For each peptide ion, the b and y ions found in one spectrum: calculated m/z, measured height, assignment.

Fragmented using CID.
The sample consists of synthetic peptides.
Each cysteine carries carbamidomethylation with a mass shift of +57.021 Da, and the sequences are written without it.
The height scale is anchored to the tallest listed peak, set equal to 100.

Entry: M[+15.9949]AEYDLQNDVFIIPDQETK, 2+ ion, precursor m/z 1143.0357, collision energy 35
(348.1224,1%) <b3>
(377.2031,1%) <y3>
(505.2617,5%) <y4>
(511.1857,1%) <b4>
(595.3268,1%) <y10(2+)>
(620.2886,2%) <y5>
(626.2126,1%) <b5>
(717.3414,100%) <y6>
(739.2967,2%) <b6>
(830.4254,45%) <y7>
(830.4330,45%) <y14(2+)>
(867.3553,2%) <b7>
(943.5095,11%) <y8>
(969.4782,1%) <y16(2+)>
(981.3982,2%) <b8>
(1033.9995,1%) <y17(2+)>
(1069.5181,1%) <y18(2+)>
(1090.5779,21%) <y9>
(1096.4252,3%) <b9>
(1189.6464,3%) <y10>
(1195.4935,11%) <b10>
(1304.6732,4%) <y11>
(1342.5620,8%) <b11>
(1418.7162,7%) <y12>
(1455.6461,28%) <b12>
(1546.7748,3%) <y13>
(1568.7301,63%) <b13>
(1659.8589,3%) <y14>
(1665.7828,1%) <b14>
(1774.8857,2%) <y15>
(1780.8098,1%) <b15>
(1908.8684,1%) <b16>
(1937.9491,1%) <y16>

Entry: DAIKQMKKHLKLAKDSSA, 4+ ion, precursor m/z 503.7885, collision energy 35
(177.0870,2%) <y2>
(187.0713,13%) <b2>
(214.6288,1%) <b4(2+)>
(254.1241,1%) <y5(2+)>
(264.1190,1%) <y3>
(272.4863,2%) <b7(3+)>
(273.8239,1%) <y8(3+)>
(289.6426,1%) <y6(2+)>
(300.1554,4%) <b3>
(311.5186,1%) <y9(3+)>
(315.1846,3%) <b8(3+)>
(344.1783,3%) <b6(2+)>
(346.1847,10%) <y7(2+)>
(357.2049,2%) <y10(3+)>
(379.1460,6%) <y4>
(398.5656,3%) <b10(3+)>
(399.9032,5%) <y11(3+)>
(408.2258,2%) <b7(2+)>
(410.2322,9%) <y8(2+)>
(428.2504,4%) <b4>
(441.2639,100%) <b11(3+)>
(442.6015,8%) <y12(3+)>
(466.7742,22%) <y9(2+)>
(478.9586,23%) <b12(3+)>
(486.2817,57%) <y13(3+)>
(507.2409,6%) <y5>
(535.3036,12%) <y10(2+)>
(540.8028,11%) <b9(2+)>
(545.3360,6%) <b14(3+)>
(556.3090,9%) <b5>
(578.2780,39%) <y6>
(583.6783,14%) <b15(3+)>
(597.3448,37%) <b10(2+)>
(599.3511,16%) <y11(2+)>
(612.6890,17%) <b16(3+)>
(633.0399,15%) <y17(3+)>
(661.3923,29%) <b11(2+)>
(663.3986,6%) <y12(2+)>
(687.3494,4%) <b6>
(691.3621,48%) <y7>
(717.9343,3%) <b12(2+)>
(728.9189,5%) <y13(2+)>
(753.4529,6%) <b13(2+)>
(792.9481,5%) <y14(2+)>
(815.4444,3%) <b7>
(817.5004,2%) <b14(2+)>
(819.4570,6%) <y8>
(856.9956,1%) <y15(2+)>
(913.5377,1%) <y16(2+)>
(918.5298,1%) <b16(2+)>
(932.5411,1%) <y9>
(943.5394,2%) <b8>
(962.0458,1%) <b17(2+)>
(1069.6000,1%) <y10>
(1080.5983,1%) <b9>
(1193.6824,1%) <b10>
(1197.6949,1%) <y11>
(1325.7899,1%) <y12>

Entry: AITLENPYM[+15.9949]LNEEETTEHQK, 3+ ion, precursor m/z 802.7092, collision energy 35
(271.1401,1%) <y4(2+)>
(275.1714,1%) <y2>
(286.1761,4%) <b3>
(372.1878,2%) <y6(2+)>
(399.2602,4%) <b4>
(412.2303,2%) <y3>
(501.2303,3%) <y8(2+)>
(528.3028,8%) <b5>
(541.2729,2%) <y4>
(622.7731,3%) <y10(2+)>
(642.3206,4%) <y5>
(642.3457,4%) <b6>
(679.3151,4%) <y11(2+)>
(739.3985,9%) <b7>
(743.3682,5%) <y6>
(752.8328,3%) <y12(2+)>
(834.3645,3%) <y13(2+)>
(872.4108,2%) <y7>
(882.8909,59%) <y14(2+)>
(902.4618,1%) <b8>
(939.9124,100%) <y15(2+)>
(1001.4534,2%) <y8>
(1004.4337,83%) <y16(2+)>
(1049.4972,2%) <b9>
(1060.9757,15%) <y17(2+)>
(1066.4780,5%) <b18(2+)>
(1111.4995,97%) <y18(2+)>
(1130.4960,3%) <y9>
(1130.5073,3%) <b19(2+)>
(1162.5813,1%) <b10>
(1244.5389,2%) <y10>
(1276.6241,2%) <b11>
(1667.7218,1%) <y13>

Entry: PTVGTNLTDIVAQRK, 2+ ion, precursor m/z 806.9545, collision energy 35
(298.1761,6%) <b3>
(303.2139,12%) <y2>
(355.1976,3%) <b4>
(415.2481,8%) <y7(2+)>
(431.2725,14%) <y3>
(456.2453,6%) <b5>
(465.7720,4%) <y8(2+)>
(502.3096,48%) <y4>
(522.3140,4%) <y9(2+)>
(570.2882,8%) <b6>
(579.3355,10%) <y10(2+)>
(601.3780,32%) <y5>
(629.8593,9%) <y11(2+)>
(658.3701,29%) <y12(2+)>
(683.3723,19%) <b7>
(707.9042,61%) <y13(2+)>
(714.4621,100%) <y6>
(733.9017,32%) <b14(2+)>
(758.4281,28%) <y14(2+)>
(784.4199,67%) <b8>
(829.4890,36%) <y7>
(899.4469,63%) <b9>
(930.5367,59%) <y8>
(1012.5309,12%) <b10>
(1043.6207,29%) <y9>
(1111.5994,15%) <b11>
(1157.6637,40%) <y10>
(1258.7114,14%) <y11>
(1310.6951,5%) <b13>
(1315.7328,24%) <y12>
(1414.8013,9%) <y13>
(1466.7961,5%) <b14>
(1515.8489,2%) <y14>

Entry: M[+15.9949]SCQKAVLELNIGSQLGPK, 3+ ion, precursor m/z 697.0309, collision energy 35
(235.0747,1%) <b2>
(244.1656,8%) <y2>
(301.1870,18%) <y3>
(315.1845,1%) <y6(2+)>
(326.1331,1%) <b5(2+)>
(343.6952,1%) <y7(2+)>
(361.6516,1%) <b6(2+)>
(395.1053,2%) <b3>
(400.2372,1%) <y8(2+)>
(411.1859,2%) <b7(2+)>
(414.2711,12%) <y4>
(457.2587,2%) <y9(2+)>
(467.7279,5%) <b8(2+)>
(513.8007,5%) <y10(2+)>
(523.1639,6%) <b4>
(532.2492,29%) <b9(2+)>
(542.3297,7%) <y5>
(578.3220,2%) <y11(2+)>
(588.7912,37%) <b10(2+)>
(629.3617,20%) <y6>
(645.8127,62%) <b11(2+)>
(651.2589,5%) <b5>
(686.3832,100%) <y7>
(702.3547,2%) <b12(2+)>
(722.2960,9%) <b6>
(730.8654,22%) <b13(2+)>
(774.3815,7%) <b14(2+)>
(783.9643,3%) <y15(2+)>
(799.4672,18%) <y8>
(821.3644,10%) <b7>
(838.4108,21%) <b15(2+)>
(913.5101,20%) <y9>
(928.0089,7%) <y17(2+)>
(934.4485,7%) <b8>
(971.9899,2%) <b18(2+)>
(1026.5942,5%) <y10>
(1063.4911,7%) <b9>
(1155.6368,1%) <y11>
(1176.5752,2%) <b10>
(1268.7208,1%) <y12>
(1290.6180,1%) <b11>
(1403.7021,1%) <b12>

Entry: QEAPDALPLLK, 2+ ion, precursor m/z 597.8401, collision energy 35
(258.1085,15%) <b2>
(260.1969,4%) <y2>
(292.2125,1%) <y5(2+)>
(329.1456,25%) <b3>
(373.2809,4%) <y3>
(385.2445,1%) <y7(2+)>
(426.1983,1%) <b4>
(469.2895,30%) <y9(2+)>
(470.3337,100%) <y4>
(541.2253,4%) <b5>
(583.4178,40%) <y5>
(612.2624,1%) <b6>
(654.4549,29%) <y6>
(725.3464,7%) <b7>
(769.4818,15%) <y7>
(822.3992,1%) <b8>
(866.5346,84%) <y8>
(935.4833,1%) <b9>
(937.5717,34%) <y9>
(1048.5674,4%) <b10>
(1066.6143,1%) <y10>

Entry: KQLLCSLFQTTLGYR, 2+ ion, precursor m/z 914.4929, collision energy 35
(257.1608,1%) <b2>
(338.1823,6%) <y2>
(370.2449,7%) <b3>
(395.2037,20%) <y3>
(422.2415,1%) <b7(2+)>
(483.3289,14%) <b4>
(493.2587,1%) <y8(2+)>
(495.7757,1%) <b8(2+)>
(508.2878,14%) <y4>
(559.8050,1%) <b9(2+)>
(593.3168,1%) <y10(2+)>
(609.3355,23%) <y5>
(610.3288,6%) <b10(2+)>
(643.3596,13%) <b5>
(673.3321,2%) <y11(2+)>
(710.3832,42%) <y6>
(717.3947,1%) <b12(2+)>
(729.8741,2%) <y12(2+)>
(730.3916,8%) <b6>
(786.4161,3%) <y13(2+)>
(827.4371,3%) <b14(2+)>
(838.4418,48%) <y7>
(843.4757,27%) <b7>
(850.4454,20%) <y14(2+)>
(985.5101,83%) <y8>
(990.5441,22%) <b8>
(1098.5942,30%) <y9>
(1118.6027,18%) <b9>
(1185.6262,72%) <y10>
(1219.6504,9%) <b10>
(1320.6980,6%) <b11>
(1345.6569,100%) <y11>
(1433.7821,14%) <b12>
(1458.7410,49%) <y12>
(1490.8036,4%) <b13>
(1571.8251,49%) <y13>
(1653.8669,8%) <b14>
(1699.8835,9%) <y14>

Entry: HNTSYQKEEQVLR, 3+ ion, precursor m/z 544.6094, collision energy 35
(175.1190,4%) <y1>
(194.1394,1%) <y3(2+)>
(220.5981,1%) <b4(2+)>
(252.1091,14%) <b2>
(258.1686,1%) <y4(2+)>
(288.2030,7%) <y2>
(302.1297,1%) <b5(2+)>
(353.1568,2%) <b3>
(366.1590,1%) <b6(2+)>
(387.2112,8%) <y6(2+)>
(387.2714,8%) <y3>
(430.2065,2%) <b7(2+)>
(440.1888,5%) <b4>
(451.2587,14%) <y7(2+)>
(494.7278,11%) <b8(2+)>
(515.2880,18%) <y8(2+)>
(515.3300,18%) <y4>
(559.2491,5%) <b9(2+)>
(596.8196,5%) <y9(2+)>
(603.2521,10%) <b5>
(623.2784,2%) <b10(2+)>
(640.3357,13%) <y10(2+)>
(644.3726,30%) <y5>
(672.8126,5%) <b11(2+)>
(690.8595,64%) <y11(2+)>
(729.3546,5%) <b12(2+)>
(731.3107,26%) <b6>
(747.8810,100%) <y12(2+)>
(773.4152,46%) <y6>
(859.4057,6%) <b7>
(901.5101,12%) <y7>
(988.4483,1%) <b8>
(1029.5687,1%) <y8>
(1117.4908,1%) <b9>
(1192.6321,1%) <y9>
(1245.5494,1%) <b10>
(1279.6641,1%) <y10>

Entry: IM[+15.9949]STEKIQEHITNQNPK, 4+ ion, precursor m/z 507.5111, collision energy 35
(147.1128,1%) <y1>
(244.1656,4%) <y2>
(261.1267,5%) <b2>
(348.1588,1%) <b3>
(351.1825,1%) <y6(2+)>
(353.6756,1%) <b6(2+)>
(358.2085,1%) <y3>
(403.5388,1%) <y10(3+)>
(405.2009,4%) <b10(3+)>
(407.7245,4%) <y7(2+)>
(410.2177,1%) <b7(2+)>
(441.2335,5%) <y11(3+)>
(449.2065,1%) <b4>
(474.2469,1%) <b8(2+)>
(476.2540,6%) <y8(2+)>
(476.5782,6%) <b12(3+)>
(483.9318,6%) <y12(3+)>
(486.2671,4%) <y4>
(514.5925,1%) <b13(3+)>
(526.9460,2%) <y13(3+)>
(538.7682,1%) <b9(2+)>
(540.7753,1%) <y9(2+)>
(557.2786,1%) <b14(3+)>
(560.6285,4%) <y14(3+)>
(578.2490,2%) <b5>
(589.6392,100%) <y15(3+)>
(595.2930,4%) <b15(3+)>
(600.3100,8%) <y5>
(604.8046,4%) <y10(2+)>
(607.2977,21%) <b10(2+)>
(627.6439,1%) <b16(3+)>
(661.3466,6%) <y11(2+)>
(663.8397,3%) <b11(2+)>
(701.3577,15%) <y6>
(706.3440,1%) <b6>
(714.3636,1%) <b12(2+)>
(725.3940,2%) <y12(2+)>
(771.3851,1%) <b13(2+)>
(789.9153,1%) <y13(2+)>
(814.4418,2%) <y7>
(819.4280,1%) <b7>
(840.4392,1%) <y14(2+)>
(892.4358,1%) <b15(2+)>
(947.4866,1%) <b8>
(951.5007,1%) <y8>
(957.4729,1%) <y16(2+)>
(1076.5293,1%) <b9>
(1080.5432,1%) <y9>

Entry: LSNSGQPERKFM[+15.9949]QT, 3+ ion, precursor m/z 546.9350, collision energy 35
(201.1234,8%) <b2>
(248.1241,1%) <y2>
(315.1663,1%) <b3>
(335.6651,1%) <y5(2+)>
(395.1595,1%) <y3>
(402.1983,3%) <b4>
(413.7156,1%) <y6(2+)>
(459.2198,1%) <b5>
(478.2369,1%) <y7(2+)>
(485.2411,1%) <b9(2+)>
(526.7633,6%) <y8(2+)>
(587.2784,1%) <b6>
(590.7926,2%) <y9(2+)>
(619.3033,17%) <y10(2+)>
(622.8228,1%) <b11(2+)>
(662.8193,18%) <y11(2+)>
(670.3229,1%) <y5>
(696.3405,1%) <b12(2+)>
(719.8408,100%) <y12(2+)>
(760.3698,6%) <b13(2+)>
(763.3568,39%) <y13(2+)>
(813.3737,1%) <b8>
(826.4240,1%) <y6>
(969.4749,1%) <b9>
(1052.5193,1%) <y8>
(1244.6382,1%) <b11>